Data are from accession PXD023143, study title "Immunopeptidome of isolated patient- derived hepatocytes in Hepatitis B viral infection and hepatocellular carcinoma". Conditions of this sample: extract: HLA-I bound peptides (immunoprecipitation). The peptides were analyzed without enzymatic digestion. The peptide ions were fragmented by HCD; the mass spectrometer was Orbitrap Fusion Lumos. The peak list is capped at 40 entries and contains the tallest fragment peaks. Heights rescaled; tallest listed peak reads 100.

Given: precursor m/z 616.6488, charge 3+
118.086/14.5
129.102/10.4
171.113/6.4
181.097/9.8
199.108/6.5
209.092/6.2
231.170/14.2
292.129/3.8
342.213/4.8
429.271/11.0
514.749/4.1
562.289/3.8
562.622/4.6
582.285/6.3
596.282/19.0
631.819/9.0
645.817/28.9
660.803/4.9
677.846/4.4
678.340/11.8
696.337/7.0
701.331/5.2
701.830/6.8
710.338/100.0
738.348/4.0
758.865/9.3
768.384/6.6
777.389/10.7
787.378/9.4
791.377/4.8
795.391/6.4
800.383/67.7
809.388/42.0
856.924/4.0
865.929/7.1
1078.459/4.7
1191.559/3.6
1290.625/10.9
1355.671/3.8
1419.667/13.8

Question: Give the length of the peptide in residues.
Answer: Residues: 17.

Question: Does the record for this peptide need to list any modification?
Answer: Yes, as follows: oxidation on M5.

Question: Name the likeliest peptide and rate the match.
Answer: GGKVM(+15.99)DRPGNYVEPTIV, probability 99%

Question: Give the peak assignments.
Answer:
y1 +V	118.086
y2 +I	231.170
y4 +PT	429.271
b4	342.213
b10 2+	514.749
b11 +Y	1191.559
b11 2+	596.282
b12 +V	1290.625
b12 2+	645.817
b13 +E	1419.667
b13 2+	710.338
b14 2+ +P	758.865
b15 2+ +T	809.388
b16 2+ +I	865.929
b13-CH4SO	1355.671
b13-H2O 2+	701.331
b13-NH3 2+	701.830
b15-H2O 2+	800.383
b16-H2O 2+	856.924
int(PT-CO)	171.113
int(PT-H2O)	181.097
int(PT)	199.108